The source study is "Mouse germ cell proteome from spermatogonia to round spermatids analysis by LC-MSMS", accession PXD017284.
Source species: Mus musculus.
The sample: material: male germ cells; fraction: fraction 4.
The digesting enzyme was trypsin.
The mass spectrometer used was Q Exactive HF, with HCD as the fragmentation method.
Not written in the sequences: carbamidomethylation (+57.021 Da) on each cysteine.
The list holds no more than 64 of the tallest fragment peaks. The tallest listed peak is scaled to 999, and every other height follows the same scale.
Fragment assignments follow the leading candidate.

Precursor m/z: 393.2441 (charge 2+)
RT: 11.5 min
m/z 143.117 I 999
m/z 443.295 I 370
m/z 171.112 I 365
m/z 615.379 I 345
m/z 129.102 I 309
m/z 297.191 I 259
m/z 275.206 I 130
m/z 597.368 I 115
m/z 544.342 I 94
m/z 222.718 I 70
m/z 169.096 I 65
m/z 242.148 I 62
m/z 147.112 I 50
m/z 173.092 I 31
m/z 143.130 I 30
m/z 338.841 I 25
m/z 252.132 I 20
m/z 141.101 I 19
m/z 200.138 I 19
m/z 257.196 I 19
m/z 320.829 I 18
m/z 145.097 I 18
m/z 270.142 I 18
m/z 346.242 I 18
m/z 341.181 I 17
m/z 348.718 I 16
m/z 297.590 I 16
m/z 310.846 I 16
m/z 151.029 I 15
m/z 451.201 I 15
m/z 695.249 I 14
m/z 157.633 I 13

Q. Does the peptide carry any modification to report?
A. No.

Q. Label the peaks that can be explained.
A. y1 +K 147.112; y2 +K 275.206; y3 +A 346.242; y4 +P 443.295; y5 +T 544.342; y6 +A 615.379; b2 +AV 171.112; b3 +A 242.148; y1-H2O 129.102; y2-H2O 257.196; y6-H2O 597.368; y7-H2O²⁺ 348.718; a2 143.117; int PA-CO 141.101; int AT-CO 145.097; int PA 169.096; int AT 173.092; int AK 200.138; int ATP-H2O 252.132; int ATP 270.142; int PAK 297.191; int ATPA 341.181

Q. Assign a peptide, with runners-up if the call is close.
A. AVATPAKK - 0.99

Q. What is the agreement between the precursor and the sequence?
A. Error in ppm: -9.0 (calculated m/z 393.2476).

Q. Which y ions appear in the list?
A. y1, y2, y3, y4, y5 and y6.

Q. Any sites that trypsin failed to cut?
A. Missed cleavages: 1; C-terminal to K7.